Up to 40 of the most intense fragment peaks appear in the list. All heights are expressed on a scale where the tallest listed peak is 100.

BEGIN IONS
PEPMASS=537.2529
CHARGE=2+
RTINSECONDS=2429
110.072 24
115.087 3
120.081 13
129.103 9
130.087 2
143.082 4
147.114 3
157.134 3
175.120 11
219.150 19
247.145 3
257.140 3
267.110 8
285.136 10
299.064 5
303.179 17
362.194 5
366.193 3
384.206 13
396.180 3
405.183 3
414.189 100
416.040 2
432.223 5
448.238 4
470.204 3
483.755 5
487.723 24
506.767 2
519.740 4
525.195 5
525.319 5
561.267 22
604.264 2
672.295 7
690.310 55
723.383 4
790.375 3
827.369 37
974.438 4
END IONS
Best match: VFHEEEQR
Est. probability: 99%
Alternative assignments: none
Modifications: none
Formula: C46H68N14O16
Precursor mass error: -2.4 ppm
Explained intensity: 84%
Backbone bonds with an ion: 7 of 7
Organism: Homo sapiens
Observed mass: 1072.491 Da
Specificity: one end was not made by the enzyme
Stretches of unproven order: none
Identified fragments: 175.12 y1; 303.18 y2; 432.22 y3; 561.27 y4; 690.31 y5; 827.37 y6; 414.19 y6++; 974.44 y7; 487.72 y7++; 247.15 b2; 384.21 b3; 672.30 y5-H2O; 405.18 y6-H2O++; 366.19 b3-H2O; 219.15 a2; 257.14 internal FH-CO; 267.11 internal HE; 285.14 internal FH; 525.20 internal HEEE; 110.07 H immonium; 120.08 F immonium

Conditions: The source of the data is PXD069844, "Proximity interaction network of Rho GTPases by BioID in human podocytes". The sample comes from Homo sapiens. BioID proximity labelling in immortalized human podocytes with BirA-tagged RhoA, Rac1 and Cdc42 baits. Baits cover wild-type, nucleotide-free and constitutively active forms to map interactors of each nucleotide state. The sample: material: immortalized podocytes, streptavidin pulldown; treatment: BioID bait Rac1; genotype: wild type. Proteins were proteolysed with trypsin. Source instrument: Orbitrap Fusion.